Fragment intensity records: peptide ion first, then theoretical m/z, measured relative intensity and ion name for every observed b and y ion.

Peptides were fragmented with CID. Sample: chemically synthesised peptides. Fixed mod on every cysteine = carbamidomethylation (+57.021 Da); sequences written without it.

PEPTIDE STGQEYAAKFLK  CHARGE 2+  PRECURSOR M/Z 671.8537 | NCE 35
260.197 → 0.07 "y2+"
339.221 → 0.02 "y6++"
374.167 → 0.05 "b4+"
407.265 → 0.29 "y3+"
420.753 → 0.02 "y7++"
468.725 → 0.08 "b9++"
485.274 → 0.06 "y8++"
503.210 → 0.09 "b5+"
535.360 → 0.19 "y4+"
542.259 → 0.03 "b10++"
549.303 → 0.07 "y9++"
577.814 → 1.00 "y10++"
598.801 → 0.04 "b11++"
606.397 → 0.26 "y5+"
628.338 → 0.23 "y11++"
677.434 → 0.23 "y6+"
737.310 → 0.03 "b7+"
808.347 → 0.06 "b8+"
840.498 → 0.65 "y7+"
936.442 → 0.06 "b9+"
969.540 → 0.42 "y8+"
1083.510 → 0.13 "b10+"
1097.599 → 0.04 "y9+"
1154.620 → 0.18 "y10+"
1196.595 → 0.22 "b11+"

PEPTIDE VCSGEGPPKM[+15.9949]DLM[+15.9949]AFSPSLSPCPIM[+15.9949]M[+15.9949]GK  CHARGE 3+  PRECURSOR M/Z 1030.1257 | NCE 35
351.170 → 0.02 "y3+"
434.690 → 0.04 "y7++"
483.216 → 0.08 "y8++"
498.205 → 0.06 "y4+"
526.732 → 0.03 "y9++"
533.202 → 0.03 "b5+"
583.274 → 0.01 "y10++"
590.224 → 0.03 "b6+"
611.289 → 0.01 "y5+"
626.790 → 0.02 "y11++"
644.289 → 0.08 "b12++"
675.317 → 0.38 "y12++"
687.277 → 0.02 "b7+"
708.342 → 0.23 "y6+"
717.807 → 0.03 "b13++"
718.833 → 0.19 "y13++"
753.325 → 0.10 "b14++"
784.329 → 0.02 "b8+"
792.367 → 0.04 "y14++"
826.859 → 0.22 "b15++"
827.885 → 0.11 "y15++"
868.373 → 0.05 "y7+"
870.375 → 0.38 "b16++"
901.403 → 0.17 "y16++"
912.424 → 0.03 "b9+"
918.902 → 0.06 "b17++"
957.945 → 0.04 "y17++"
962.418 → 0.08 "b18++"
965.425 → 1.00 "y8+"
1015.459 → 0.05 "y18++"
1018.960 → 0.13 "b19++"
1052.457 → 0.53 "y9+"
1059.460 → 0.02 "b10+"
1062.476 → 0.26 "b20++"
1088.976 → 0.03 "y19++"
1111.002 → 0.02 "b21++"
1153.024 → 0.02 "y20++"
1165.541 → 0.11 "y10+"
1174.487 → 0.04 "b11+"
1191.018 → 0.19 "b22++"
1201.550 → 0.04 "y21++"
1239.544 → 0.03 "b23++"
1250.077 → 0.10 "y22++"
1252.573 → 0.10 "y11+"
1278.587 → 0.11 "y23++"
1287.571 → 0.10 "b12+"
1296.086 → 0.04 "b24++"
1343.109 → 0.02 "y24++"
1349.626 → 0.65 "y12+"
1369.604 → 0.06 "b25++"
1371.619 → 0.04 "y25++"
1415.135 → 0.04 "y26++"
1434.606 → 0.08 "b13+"
1436.658 → 0.29 "y13+"
1443.121 → 0.01 "b26++"
1471.632 → 0.03 "b27++"
1505.643 → 0.04 "b14+"
1583.727 → 0.03 "y14+"
1652.712 → 0.12 "b15+"
1654.764 → 0.06 "y15+"
1739.744 → 0.15 "b16+"

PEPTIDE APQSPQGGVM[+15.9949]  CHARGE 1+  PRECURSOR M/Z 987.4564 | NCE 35
297.156 → 0.02 "b3+"
379.165 → 0.06 "y4+"
384.188 → 0.03 "b4+"
481.241 → 0.03 "b5+"
507.223 → 0.03 "y5+"
604.276 → 1.00 "y6+"
609.299 → 0.19 "b6+"
666.321 → 0.08 "b7+"
691.308 → 0.44 "y7+"
723.342 → 0.11 "b8+"
819.367 → 0.11 "y8+"
822.410 → 0.96 "b9+"
916.419 → 0.13 "y9+"

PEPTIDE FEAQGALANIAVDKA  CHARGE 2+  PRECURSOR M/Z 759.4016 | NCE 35
218.150 → 0.02 "y2+"
277.118 → 0.25 "b2+"
333.177 → 0.29 "y3+"
348.155 → 0.17 "b3+"
365.708 → 0.04 "y7++"
432.245 → 0.30 "y4+"
476.214 → 0.20 "b4+"
493.287 → 0.02 "y10++"
503.282 → 0.45 "y5+"
533.235 → 0.09 "b5+"
585.828 → 0.10 "y12++"
604.273 → 0.27 "b6+"
616.366 → 0.15 "y6+"
621.346 → 0.24 "y13++"
685.867 → 0.09 "y14++"
714.878 → 0.10 "b14++"
717.357 → 0.36 "b7+"
730.409 → 0.57 "y7+"
788.394 → 0.25 "b8+"
801.446 → 1.00 "y8+"
902.437 → 0.18 "b9+"
914.531 → 0.76 "y9+"
985.568 → 0.27 "y10+"
1015.521 → 0.34 "b10+"
1042.589 → 0.90 "y11+"
1086.558 → 0.29 "b11+"
1170.648 → 0.20 "y12+"
1185.626 → 0.39 "b12+"
1241.685 → 0.24 "y13+"
1300.653 → 0.18 "b13+"